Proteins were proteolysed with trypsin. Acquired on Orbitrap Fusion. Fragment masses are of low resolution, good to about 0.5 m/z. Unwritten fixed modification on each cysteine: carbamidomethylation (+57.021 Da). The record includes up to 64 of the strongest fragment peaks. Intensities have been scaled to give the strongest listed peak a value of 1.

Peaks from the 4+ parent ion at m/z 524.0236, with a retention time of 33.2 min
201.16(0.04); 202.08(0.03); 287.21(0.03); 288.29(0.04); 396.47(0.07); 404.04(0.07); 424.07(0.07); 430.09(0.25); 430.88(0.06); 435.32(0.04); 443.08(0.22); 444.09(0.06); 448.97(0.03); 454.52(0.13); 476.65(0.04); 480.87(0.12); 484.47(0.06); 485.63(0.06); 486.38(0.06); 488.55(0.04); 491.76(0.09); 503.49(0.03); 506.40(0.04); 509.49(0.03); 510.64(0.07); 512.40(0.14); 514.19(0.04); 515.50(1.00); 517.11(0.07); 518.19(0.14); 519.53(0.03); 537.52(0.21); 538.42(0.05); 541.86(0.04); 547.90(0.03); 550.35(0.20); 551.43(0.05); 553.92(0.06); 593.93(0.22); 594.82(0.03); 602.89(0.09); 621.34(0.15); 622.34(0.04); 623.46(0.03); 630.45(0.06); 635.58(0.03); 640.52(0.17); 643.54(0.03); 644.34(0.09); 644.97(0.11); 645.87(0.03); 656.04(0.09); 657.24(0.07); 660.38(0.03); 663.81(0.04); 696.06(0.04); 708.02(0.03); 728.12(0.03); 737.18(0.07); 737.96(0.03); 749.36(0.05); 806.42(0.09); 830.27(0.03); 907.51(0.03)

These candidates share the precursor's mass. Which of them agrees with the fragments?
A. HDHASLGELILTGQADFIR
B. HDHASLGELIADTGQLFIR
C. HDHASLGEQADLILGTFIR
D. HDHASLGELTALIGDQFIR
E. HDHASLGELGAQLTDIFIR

A.

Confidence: 99%
Fragment matches: 288.29 -> y2, 430.09 -> b12+++, 435.32 -> y3, 443.08 -> b4-H2O or b13-H2O+++, 454.52 -> y8++, 480.87 -> b9++, 491.76 -> b14+++, 515.50 -> b15+++, 537.52 -> b10++, 550.35 -> y4, 551.43 -> y4 iso1, 593.93 -> b11++, 602.89 -> b17+++, 621.34 -> y5, 622.34 -> y5 iso1, 640.52 -> b18+++, 644.34 -> b12++, 749.36 -> y6, 806.42 -> y7, 907.51 -> y8